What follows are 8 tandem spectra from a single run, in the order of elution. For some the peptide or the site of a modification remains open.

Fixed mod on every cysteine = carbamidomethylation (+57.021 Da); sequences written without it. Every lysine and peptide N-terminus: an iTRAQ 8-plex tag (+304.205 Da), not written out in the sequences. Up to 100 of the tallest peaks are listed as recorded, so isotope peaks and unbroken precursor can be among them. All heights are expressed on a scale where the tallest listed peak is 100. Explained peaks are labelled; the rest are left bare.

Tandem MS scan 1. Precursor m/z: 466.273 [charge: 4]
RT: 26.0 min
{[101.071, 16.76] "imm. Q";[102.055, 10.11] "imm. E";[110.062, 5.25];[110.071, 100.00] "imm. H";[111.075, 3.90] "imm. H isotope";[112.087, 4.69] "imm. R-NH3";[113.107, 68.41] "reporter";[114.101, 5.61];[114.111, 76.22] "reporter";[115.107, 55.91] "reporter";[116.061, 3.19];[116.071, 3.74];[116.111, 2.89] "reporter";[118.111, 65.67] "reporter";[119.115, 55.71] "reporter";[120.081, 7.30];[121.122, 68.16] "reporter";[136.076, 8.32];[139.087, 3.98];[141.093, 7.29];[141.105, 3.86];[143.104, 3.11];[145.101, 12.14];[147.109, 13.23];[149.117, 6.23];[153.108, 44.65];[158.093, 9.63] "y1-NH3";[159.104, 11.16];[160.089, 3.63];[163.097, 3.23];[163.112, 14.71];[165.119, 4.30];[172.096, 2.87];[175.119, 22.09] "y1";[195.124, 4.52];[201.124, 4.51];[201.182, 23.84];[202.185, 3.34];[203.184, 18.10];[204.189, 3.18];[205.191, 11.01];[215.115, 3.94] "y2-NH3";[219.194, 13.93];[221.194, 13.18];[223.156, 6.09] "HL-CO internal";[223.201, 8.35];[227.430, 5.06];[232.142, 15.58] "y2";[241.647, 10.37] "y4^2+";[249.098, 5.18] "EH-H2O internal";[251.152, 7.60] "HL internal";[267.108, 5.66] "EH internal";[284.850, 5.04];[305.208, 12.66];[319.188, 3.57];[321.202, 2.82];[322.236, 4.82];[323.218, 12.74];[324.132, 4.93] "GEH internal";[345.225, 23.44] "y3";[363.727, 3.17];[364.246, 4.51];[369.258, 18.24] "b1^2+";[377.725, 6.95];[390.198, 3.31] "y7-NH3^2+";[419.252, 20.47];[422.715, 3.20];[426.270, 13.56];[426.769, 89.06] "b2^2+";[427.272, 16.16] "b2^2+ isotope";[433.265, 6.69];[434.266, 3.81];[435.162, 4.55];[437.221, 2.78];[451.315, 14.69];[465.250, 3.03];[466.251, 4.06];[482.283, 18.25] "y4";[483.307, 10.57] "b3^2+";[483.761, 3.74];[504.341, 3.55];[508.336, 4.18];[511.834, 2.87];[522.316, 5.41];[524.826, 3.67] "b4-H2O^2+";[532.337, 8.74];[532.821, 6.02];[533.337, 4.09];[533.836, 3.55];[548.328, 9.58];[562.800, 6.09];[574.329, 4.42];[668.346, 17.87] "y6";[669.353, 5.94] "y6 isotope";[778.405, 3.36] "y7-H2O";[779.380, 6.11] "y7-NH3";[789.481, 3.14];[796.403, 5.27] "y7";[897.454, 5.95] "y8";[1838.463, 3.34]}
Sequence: KDITQGEHLGR
How sure: secure, 99%

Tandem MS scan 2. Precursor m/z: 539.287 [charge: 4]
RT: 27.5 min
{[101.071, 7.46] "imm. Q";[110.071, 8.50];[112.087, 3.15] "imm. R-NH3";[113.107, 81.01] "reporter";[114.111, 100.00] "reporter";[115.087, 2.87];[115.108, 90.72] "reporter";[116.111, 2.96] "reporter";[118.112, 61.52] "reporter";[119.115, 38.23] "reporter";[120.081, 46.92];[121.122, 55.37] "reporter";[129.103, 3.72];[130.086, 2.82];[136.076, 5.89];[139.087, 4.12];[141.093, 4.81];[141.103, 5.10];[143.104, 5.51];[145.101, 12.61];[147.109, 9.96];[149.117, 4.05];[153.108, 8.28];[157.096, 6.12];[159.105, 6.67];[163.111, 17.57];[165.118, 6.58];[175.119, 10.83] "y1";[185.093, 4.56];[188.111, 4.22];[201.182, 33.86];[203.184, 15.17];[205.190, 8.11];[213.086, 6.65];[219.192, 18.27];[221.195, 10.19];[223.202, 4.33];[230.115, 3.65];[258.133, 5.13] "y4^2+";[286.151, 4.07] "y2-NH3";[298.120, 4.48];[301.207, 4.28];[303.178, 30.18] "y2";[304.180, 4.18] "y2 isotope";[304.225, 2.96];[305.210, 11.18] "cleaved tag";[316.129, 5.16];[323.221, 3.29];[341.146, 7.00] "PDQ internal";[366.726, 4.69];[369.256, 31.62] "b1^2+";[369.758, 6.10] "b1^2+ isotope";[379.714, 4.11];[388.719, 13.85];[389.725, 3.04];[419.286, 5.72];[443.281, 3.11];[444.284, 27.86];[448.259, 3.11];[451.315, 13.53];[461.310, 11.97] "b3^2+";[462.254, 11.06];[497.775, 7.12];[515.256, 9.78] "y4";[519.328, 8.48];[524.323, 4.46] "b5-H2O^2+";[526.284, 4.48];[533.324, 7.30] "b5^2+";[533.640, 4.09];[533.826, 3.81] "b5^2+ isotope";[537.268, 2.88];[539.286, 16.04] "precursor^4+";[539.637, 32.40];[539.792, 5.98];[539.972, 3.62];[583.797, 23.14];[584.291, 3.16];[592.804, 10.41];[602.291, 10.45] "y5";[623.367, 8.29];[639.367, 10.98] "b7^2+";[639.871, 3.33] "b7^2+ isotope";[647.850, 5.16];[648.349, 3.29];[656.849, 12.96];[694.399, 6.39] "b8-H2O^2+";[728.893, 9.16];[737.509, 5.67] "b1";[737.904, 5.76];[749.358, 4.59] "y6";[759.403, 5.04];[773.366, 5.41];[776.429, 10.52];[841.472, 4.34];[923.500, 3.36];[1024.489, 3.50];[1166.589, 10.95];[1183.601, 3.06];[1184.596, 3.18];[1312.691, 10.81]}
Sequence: KPSGSPDQFSPDQR
How sure: secure, 99%

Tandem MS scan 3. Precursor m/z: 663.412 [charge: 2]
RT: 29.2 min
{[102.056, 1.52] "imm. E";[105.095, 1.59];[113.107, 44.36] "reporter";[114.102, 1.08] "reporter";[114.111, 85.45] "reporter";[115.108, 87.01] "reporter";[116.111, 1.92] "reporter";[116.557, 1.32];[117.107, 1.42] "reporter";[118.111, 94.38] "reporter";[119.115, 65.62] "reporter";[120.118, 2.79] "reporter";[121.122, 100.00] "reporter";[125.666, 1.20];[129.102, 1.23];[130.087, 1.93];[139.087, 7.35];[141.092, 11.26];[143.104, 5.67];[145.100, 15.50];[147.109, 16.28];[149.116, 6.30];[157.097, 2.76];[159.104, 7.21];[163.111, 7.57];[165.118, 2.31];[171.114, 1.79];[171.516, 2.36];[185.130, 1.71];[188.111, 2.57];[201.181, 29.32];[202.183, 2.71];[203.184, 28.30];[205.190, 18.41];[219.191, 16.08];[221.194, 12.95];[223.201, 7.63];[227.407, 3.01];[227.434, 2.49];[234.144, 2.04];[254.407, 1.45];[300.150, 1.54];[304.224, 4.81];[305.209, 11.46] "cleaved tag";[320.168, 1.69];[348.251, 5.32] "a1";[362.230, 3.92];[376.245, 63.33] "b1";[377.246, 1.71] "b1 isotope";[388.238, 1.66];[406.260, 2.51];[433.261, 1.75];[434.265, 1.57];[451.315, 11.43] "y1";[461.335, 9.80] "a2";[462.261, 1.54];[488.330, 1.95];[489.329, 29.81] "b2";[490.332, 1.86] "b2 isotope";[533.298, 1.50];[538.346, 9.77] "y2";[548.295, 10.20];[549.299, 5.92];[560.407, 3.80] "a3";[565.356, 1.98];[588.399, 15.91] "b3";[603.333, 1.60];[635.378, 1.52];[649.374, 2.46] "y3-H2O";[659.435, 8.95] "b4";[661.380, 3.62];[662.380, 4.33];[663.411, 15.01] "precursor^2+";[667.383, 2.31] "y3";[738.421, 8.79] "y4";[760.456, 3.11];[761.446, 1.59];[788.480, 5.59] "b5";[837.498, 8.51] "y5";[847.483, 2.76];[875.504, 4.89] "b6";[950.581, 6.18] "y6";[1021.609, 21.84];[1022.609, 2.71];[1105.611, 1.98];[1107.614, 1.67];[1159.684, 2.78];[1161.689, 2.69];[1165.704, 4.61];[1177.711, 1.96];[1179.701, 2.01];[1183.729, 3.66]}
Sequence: AIVAESK
How sure: probable, 90%

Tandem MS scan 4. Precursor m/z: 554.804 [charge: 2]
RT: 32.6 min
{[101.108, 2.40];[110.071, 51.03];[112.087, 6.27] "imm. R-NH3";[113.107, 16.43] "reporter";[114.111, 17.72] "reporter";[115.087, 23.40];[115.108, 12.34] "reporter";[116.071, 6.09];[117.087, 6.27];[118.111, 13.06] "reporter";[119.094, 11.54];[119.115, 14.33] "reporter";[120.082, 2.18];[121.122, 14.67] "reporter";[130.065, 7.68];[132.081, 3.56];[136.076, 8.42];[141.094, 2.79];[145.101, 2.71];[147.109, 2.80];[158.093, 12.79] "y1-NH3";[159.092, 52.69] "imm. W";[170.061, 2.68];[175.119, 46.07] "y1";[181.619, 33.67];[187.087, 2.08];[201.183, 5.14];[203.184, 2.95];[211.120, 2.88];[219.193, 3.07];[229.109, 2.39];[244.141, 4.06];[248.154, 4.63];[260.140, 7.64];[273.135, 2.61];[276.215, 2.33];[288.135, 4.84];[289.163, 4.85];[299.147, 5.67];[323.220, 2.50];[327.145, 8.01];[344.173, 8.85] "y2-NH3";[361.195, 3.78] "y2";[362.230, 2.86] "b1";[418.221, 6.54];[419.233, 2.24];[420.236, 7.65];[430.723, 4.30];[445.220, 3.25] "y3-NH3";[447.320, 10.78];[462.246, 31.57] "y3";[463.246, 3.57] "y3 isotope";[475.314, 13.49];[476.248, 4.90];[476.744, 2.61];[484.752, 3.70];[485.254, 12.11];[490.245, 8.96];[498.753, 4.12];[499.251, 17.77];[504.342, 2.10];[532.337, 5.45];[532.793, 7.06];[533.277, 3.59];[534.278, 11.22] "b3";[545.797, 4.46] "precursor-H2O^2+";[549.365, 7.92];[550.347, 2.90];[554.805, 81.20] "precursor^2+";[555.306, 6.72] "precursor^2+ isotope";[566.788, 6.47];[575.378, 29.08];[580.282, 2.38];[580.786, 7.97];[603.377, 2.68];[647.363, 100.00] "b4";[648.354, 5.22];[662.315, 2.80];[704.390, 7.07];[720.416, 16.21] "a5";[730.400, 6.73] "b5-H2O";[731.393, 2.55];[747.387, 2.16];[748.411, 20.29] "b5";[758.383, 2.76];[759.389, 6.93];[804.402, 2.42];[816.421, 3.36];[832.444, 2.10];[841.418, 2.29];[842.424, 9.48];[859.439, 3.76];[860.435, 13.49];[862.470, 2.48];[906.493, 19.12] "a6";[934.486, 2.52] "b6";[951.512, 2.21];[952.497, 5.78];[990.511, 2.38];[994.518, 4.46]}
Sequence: GDGLTWR
How sure: outside chance, 25%

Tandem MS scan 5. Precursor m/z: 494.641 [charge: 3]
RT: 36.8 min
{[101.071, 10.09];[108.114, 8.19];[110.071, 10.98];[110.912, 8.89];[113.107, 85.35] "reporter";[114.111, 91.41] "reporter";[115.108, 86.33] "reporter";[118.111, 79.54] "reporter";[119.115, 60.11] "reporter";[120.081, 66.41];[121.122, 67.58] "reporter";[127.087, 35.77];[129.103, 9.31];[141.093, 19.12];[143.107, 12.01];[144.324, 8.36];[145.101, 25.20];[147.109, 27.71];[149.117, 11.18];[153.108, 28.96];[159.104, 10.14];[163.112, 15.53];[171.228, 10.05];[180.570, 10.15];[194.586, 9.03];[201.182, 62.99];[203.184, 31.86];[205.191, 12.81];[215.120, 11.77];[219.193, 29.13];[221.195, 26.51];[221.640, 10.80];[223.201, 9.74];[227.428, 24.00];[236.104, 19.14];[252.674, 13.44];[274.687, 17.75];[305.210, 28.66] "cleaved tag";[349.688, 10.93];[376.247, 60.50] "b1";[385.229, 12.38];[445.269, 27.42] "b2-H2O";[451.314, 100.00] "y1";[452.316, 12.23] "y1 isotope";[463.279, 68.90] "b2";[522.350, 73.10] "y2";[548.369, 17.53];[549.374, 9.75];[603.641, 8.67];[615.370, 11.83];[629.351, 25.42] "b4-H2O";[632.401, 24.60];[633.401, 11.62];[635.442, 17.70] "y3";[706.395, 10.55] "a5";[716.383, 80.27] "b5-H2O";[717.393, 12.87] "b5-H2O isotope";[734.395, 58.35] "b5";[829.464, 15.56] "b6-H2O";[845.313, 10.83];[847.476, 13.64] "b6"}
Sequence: ASPSSLLAK
How sure: probable, 95%

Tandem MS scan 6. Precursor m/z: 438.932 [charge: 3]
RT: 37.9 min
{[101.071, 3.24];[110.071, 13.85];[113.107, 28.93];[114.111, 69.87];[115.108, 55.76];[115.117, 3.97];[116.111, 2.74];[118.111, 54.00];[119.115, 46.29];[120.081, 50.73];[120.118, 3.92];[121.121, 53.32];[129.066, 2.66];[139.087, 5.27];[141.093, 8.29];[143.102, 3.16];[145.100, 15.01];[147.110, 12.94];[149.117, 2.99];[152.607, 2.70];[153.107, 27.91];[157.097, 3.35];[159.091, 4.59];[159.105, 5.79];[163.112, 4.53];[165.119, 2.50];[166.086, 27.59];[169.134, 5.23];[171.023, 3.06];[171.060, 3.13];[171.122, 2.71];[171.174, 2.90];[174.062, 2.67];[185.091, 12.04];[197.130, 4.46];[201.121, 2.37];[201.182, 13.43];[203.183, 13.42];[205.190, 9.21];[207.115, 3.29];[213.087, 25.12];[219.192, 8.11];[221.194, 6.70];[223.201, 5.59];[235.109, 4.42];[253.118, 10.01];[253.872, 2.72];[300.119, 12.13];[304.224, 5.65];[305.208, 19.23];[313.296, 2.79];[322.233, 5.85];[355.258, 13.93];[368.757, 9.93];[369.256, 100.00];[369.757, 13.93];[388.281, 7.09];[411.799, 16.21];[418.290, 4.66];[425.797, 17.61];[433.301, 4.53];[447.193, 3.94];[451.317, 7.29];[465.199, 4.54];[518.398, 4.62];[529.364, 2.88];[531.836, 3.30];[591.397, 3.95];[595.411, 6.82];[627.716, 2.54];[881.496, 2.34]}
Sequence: not identified

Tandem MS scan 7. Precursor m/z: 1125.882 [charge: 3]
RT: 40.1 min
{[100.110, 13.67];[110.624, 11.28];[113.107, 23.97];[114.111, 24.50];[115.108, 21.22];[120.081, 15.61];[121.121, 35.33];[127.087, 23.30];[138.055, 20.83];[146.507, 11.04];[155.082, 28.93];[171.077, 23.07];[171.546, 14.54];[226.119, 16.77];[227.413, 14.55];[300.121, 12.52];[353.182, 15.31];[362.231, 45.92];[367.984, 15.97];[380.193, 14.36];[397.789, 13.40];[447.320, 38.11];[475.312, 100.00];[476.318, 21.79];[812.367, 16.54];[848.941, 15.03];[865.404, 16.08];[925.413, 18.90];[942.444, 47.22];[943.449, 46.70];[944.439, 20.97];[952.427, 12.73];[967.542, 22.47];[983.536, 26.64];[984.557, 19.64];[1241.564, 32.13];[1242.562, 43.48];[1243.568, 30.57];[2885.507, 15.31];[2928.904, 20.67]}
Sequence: unassigned

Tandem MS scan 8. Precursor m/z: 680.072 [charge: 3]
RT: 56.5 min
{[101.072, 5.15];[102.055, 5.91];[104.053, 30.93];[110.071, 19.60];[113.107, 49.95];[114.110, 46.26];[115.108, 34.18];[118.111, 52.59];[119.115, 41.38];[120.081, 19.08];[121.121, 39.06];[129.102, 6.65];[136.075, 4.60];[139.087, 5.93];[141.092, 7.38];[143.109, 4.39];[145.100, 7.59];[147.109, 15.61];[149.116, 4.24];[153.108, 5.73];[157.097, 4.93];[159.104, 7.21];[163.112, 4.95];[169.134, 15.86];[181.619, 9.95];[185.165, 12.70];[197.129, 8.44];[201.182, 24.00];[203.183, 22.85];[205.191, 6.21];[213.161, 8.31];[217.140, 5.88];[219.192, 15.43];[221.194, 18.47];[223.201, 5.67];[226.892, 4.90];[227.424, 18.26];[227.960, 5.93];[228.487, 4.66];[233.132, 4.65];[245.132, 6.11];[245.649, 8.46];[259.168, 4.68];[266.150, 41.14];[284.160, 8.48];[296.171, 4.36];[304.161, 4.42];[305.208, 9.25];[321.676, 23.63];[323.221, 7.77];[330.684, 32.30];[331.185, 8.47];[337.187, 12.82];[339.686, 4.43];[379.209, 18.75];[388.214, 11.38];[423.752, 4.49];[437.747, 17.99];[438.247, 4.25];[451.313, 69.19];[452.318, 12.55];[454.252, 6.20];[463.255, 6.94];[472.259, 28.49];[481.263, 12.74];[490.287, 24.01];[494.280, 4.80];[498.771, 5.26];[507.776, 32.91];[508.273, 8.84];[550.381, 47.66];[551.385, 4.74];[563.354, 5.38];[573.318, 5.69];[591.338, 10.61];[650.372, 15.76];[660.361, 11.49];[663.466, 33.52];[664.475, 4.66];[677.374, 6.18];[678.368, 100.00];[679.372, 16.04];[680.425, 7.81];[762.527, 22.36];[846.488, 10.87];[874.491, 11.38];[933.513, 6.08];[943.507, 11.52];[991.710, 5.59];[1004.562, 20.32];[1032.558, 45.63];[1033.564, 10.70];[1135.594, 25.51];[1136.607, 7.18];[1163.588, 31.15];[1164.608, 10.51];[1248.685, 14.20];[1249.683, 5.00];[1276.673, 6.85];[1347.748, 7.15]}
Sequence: unknown

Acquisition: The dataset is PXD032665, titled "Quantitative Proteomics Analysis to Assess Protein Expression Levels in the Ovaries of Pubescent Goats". The biological material was derived from Capra hircus. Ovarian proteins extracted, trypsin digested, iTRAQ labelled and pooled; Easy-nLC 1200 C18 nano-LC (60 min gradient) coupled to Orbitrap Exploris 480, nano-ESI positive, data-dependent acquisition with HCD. Sample conditions: strain: Anhui white goat; material: ovary; itraq mix: prepubertal and pubertal ovaries. Digestion enzyme: trypsin.